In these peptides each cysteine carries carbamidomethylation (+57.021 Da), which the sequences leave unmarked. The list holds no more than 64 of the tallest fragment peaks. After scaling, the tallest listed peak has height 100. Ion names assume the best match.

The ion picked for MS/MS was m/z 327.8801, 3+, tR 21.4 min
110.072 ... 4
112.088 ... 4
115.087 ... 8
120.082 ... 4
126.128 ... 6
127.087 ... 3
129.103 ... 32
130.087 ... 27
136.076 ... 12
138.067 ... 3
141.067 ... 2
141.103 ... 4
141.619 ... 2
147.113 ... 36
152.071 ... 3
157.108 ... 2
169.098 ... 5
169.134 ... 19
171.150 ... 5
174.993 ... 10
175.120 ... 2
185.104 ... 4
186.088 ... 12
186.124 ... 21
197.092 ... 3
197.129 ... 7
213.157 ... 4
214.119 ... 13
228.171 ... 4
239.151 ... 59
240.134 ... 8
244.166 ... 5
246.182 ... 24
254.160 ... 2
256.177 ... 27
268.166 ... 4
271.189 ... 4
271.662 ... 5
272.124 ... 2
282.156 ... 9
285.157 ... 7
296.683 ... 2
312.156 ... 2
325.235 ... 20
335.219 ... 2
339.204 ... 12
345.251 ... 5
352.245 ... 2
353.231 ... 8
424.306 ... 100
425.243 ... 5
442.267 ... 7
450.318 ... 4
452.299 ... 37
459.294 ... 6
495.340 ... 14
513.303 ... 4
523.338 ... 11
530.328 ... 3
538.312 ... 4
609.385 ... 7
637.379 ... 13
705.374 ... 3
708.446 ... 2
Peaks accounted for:
y1: 147.113
y2: 246.182
y3: 345.251
y4: 459.294
y5: 530.328
b2: 256.177
b3: 353.231
b4: 452.299
b5: 523.338
b6: 637.379
y1-H2O: 129.103
y1-NH3: 130.087
y2-H2O: 228.171
y4-NH3: 442.267
y5-NH3: 513.303
b2-NH3: 239.151
b3-H2O: 335.219
a3: 325.235
a4: 424.306
a5: 495.340
a6: 609.385
PV-CO internal: 169.134
AN internal: 186.088
NV-CO internal: 186.124
PV internal: 197.129
NV internal: 214.119
RP internal: 254.160
PVA internal: 268.166
VAN internal: 285.157
imm R-NH3: 112.088
Sequence: VRPVANVVK
P(correct): 99%
Other candidates: none
Mass error: +5.5 ppm
Cleavages seen: 7 of 8
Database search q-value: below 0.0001
Protein match: Large ribosomal subunit protein uL22 (rplV, A0A0B7H2S4)
Location: 21-29
Order not fixed by the main ion series: V1-R2

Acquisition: Conditions of this sample: material: cell pellet. enzyme=trypsin. Acquisition was done on Q Exactive.